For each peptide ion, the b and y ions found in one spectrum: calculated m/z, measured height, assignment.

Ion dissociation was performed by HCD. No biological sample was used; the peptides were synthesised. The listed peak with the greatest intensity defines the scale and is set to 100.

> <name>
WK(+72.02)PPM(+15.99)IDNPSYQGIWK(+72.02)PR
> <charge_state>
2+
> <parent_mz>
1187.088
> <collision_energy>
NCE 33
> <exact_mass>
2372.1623
#ProductMz,Relative,annotation
175.119,18,y1+
272.172,33,y2+
387.203,24,b2+
472.288,17,y3+
658.367,23,y4+
828.473,23,y6+
945.464,18,y15++
956.531,24,y7+
993.991,100,y16++
1303.679,80,y10+
1417.722,45,y11+
1532.749,20,y12+
END

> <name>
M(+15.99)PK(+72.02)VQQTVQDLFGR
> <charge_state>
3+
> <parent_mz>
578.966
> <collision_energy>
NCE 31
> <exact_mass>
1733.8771
#ProductMz,Relative,annotation
175.119,15,y1+
232.140,13,y2+
245.095,4,b2+
246.650,4,y4++
336.673,9,b5++
379.209,10,y3+
400.702,3,b6++
417.727,6,y7++
445.212,7,b3+
451.226,9,b7++
468.251,1,y8++
492.293,31,y4+
544.280,30,b4+
607.320,40,y5+
622.303,1,b10++
672.339,34,b5+
678.845,1,b11++
735.378,100,y6+
800.397,10,b6+
834.447,20,y7+
901.445,13,b7+
935.495,8,y8+
1063.553,1,y9+
END

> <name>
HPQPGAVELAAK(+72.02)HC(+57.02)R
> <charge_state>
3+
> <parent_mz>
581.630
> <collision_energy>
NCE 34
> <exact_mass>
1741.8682
#ProductMz,Relative,annotation
175.119,30,y1+
230.619,3,b4++
235.119,59,b2+
259.130,4,b5++
294.648,9,b6++
344.182,6,b7++
363.178,17,b3+
408.704,18,b8++
465.246,6,b9++
500.764,3,b10++
517.252,6,b5+
536.283,4,b11++
588.289,53,b6+
642.330,4,y11++
687.357,46,b7+
816.400,100,b8+
929.484,26,b9+
1000.521,5,b10+
1071.558,11,b11+
1271.674,5,b12+
1283.652,3,y11+
END

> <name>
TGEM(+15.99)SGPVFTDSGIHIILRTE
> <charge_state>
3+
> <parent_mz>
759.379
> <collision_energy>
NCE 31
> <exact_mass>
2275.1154
#ProductMz,Relative,annotation
159.076,51,b2+
249.108,17,y2+
288.119,100,b3+
405.209,29,y3+
435.154,19,b4+
441.264,26,y7++
518.293,11,y4+
522.186,10,b5+
526.317,15,y9++
569.833,36,y10++
627.346,44,y11++
631.377,64,y5+
677.870,21,y12++
744.461,36,y6+
751.404,89,y13++
766.838,7,b15++
775.329,9,b8+
849.465,41,y15++
877.975,81,y16++
881.520,31,y7+
1051.626,30,y9+
1138.658,33,y10+
1253.685,16,y11+
1354.733,37,y12+
1600.869,3,y14+
END

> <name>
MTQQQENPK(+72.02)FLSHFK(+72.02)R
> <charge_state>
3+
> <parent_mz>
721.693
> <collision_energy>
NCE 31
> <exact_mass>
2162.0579
#ProductMz,Relative,annotation
175.119,100,y1+
233.095,23,b2+
361.154,13,b3+
373.701,16,y5++
375.235,18,y2+
489.213,11,b4+
522.303,94,y3+
579.266,13,b9++
603.835,5,y8++
617.271,2,b5+
652.362,64,y9++
652.801,2,b10++
659.362,42,y4+
709.383,58,y10++
746.394,74,y5+
773.904,59,y11++
837.934,10,y12++
859.478,43,y6+
860.357,1,b7+
901.963,10,y13++
1006.547,49,y7+
1016.516,8,y15++
1157.526,7,b9+
1206.663,12,y8+
1303.716,28,y9+
END

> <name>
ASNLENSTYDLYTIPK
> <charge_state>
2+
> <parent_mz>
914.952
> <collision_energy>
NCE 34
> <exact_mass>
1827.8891
#ProductMz,Relative,annotation
147.113,11,y1+
159.076,6,b2+
244.166,100,y2+
273.119,49,b3+
357.250,12,y3+
386.203,15,b4+
458.297,15,y4+
515.246,8,b5+
621.361,13,y5+
629.289,2,b6+
716.321,2,b7+
734.445,8,y6+
817.369,1,b8+
849.472,9,y7+
1012.535,10,y8+
1095.459,1,b10+
1113.583,11,y9+
1200.615,11,y10+
1314.658,18,y11+
1443.700,15,y12+
1556.784,3,y13+
END

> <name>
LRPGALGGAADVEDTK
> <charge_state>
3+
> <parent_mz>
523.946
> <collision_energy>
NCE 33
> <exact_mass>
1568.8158
#ProductMz,Relative,annotation
147.113,31,y1+
248.156,54,b5++
248.160,54,y2+
270.192,18,b2+
296.153,2,y5++
304.698,8,b6++
333.208,26,b7++
361.719,36,b8++
363.187,26,y3+
389.185,2,y7++
397.238,12,b9++
424.267,2,b4+
432.756,3,b10++
492.230,50,y4+
495.304,79,b5+
591.298,47,y5+
602.296,4,y13++
608.388,35,b6+
650.823,2,y14++
665.409,33,b7+
706.325,100,y6+
722.431,91,b8+
777.362,89,y7+
793.468,49,b9+
848.400,13,y8+
905.421,14,y9+
962.443,39,y10+
979.532,12,b11+
END

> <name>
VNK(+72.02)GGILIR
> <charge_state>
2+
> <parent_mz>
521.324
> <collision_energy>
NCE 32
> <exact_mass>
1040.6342
#ProductMz,Relative,annotation
175.119,42,y1+
214.119,14,b2+
288.203,8,y2+
401.287,9,y3+
414.235,22,b3+
414.769,9,y7++
471.256,1,b4+
471.790,15,y8++
514.371,2,y4+
528.278,1,b5+
571.393,20,y5+
628.414,100,y6+
828.530,55,y7+
867.530,1,b8+
942.573,13,y8+
END